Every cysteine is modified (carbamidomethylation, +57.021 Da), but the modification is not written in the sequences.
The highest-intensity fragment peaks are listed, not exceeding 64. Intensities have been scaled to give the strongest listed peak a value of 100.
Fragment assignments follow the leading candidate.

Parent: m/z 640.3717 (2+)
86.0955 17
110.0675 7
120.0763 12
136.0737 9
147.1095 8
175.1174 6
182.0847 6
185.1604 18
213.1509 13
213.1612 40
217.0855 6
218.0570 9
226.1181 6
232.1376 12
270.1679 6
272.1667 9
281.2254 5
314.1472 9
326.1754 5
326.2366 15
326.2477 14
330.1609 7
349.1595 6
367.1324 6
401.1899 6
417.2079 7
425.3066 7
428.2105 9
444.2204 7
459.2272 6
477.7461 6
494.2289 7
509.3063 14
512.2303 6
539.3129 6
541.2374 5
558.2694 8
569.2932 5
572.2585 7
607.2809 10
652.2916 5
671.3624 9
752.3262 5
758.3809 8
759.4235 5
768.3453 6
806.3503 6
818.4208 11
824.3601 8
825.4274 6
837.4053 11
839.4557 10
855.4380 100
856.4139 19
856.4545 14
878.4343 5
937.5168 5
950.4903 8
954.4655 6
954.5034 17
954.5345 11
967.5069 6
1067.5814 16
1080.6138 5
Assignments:
* 86.0955 = imm L/I
* 175.1174 = y1
* 213.1612 = b2
* 232.1376 = y2
* 326.2477 = b3
* 425.3066 = b4
* 444.2204 = y4
* 477.7461 = y9++
* 541.2374 = y5-NH3
* 558.2694 = y5
* 758.3809 = y7
* 837.4053 = y8-H2O
* 855.4380 = y8
* 954.5034 = y9
* 1067.5814 = y10
Putative IDs:
#1 IVIVPSLNPDGR (confidence 99%)
Chemical formula: C57H98N16O17
Monoisotopic mass: 1278.7296 Da
Precursor mass error: -0.6 ppm
Backbone bonds with an ion: 8 of 11
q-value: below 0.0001
Protein's organism: Homo sapiens
Observed mass: 1278.729 Da

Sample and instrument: Material from Homo sapiens was analysed. Deep proteome profiling of a human induced pluripotent stem cell line by single-shot LC-MS/MS on a two-meter monolithic silica C18 capillary column without prefractionation. there are no experimental groups. Proteins were proteolysed with trypsin. Source instrument: TripleTOF 5600.